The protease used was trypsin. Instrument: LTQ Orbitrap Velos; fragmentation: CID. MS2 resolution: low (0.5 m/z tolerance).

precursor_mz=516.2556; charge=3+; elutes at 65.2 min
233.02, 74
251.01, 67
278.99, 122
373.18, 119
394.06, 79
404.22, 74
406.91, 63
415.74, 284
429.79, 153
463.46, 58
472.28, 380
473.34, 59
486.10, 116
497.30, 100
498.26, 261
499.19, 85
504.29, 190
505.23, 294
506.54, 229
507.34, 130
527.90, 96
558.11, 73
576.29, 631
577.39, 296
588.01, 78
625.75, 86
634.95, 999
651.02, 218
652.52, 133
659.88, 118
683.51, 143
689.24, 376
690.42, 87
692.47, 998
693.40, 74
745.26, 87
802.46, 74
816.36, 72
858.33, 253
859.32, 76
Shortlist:
  YDDVHDIIATAWK - confident
Molecular formula: C71H103N17O22 | Theoretical neutral mass: 1545.7464 Da | Bonds covered: 9 of 12 | Residues whose order the peaks leave open: H5-D6, A11-K13
Fragment ions: y11++ (634.95), y12++ (692.47), y5+ (576.29), y6+ (689.24), y4+ (505.23), b7+ (858.33), b7++ (429.79), y12-H2O++ (683.51), b2+ (278.99), b6++ (373.18), b8++ (486.10), y9++ (527.90), b6+ (745.26), y6+ isotope (690.42), y11-H2O++ (625.75), b3+ (394.06), b7+ isotope (859.32), y3+ (404.22), y7+ (802.46), a2+ (251.01)